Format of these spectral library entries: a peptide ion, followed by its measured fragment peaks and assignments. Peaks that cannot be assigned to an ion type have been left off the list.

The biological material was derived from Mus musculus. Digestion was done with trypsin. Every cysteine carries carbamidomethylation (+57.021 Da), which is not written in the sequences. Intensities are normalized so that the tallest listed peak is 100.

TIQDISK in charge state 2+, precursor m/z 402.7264
* 101.071 [12.2] = imm(Q)
* 129.102 [15.9] = y1-H2O
* 130.086 [5.0] = y1-NH3
* 147.113 [11.8] = y1
* 187.144 [100.0] = a2
* 215.139 [10.3] = b2
* 216.135 [3.2] = y2-H2O
* 234.144 [13.3] = y2
* 242.150 [2.4] = internal IQ
* 244.092 [10.7] = internal QD
* 347.229 [8.5] = y3
* 357.176 [8.7] = internal IQD
* 444.209 [2.7] = internal QDIS
* 462.257 [7.8] = y4
* 572.304 [11.2] = y5-H2O
* 573.288 [21.2] = y5-NH3
* 590.313 [38.2] = y5
* 703.403 [4.1] = y6
Posterior probability: 99%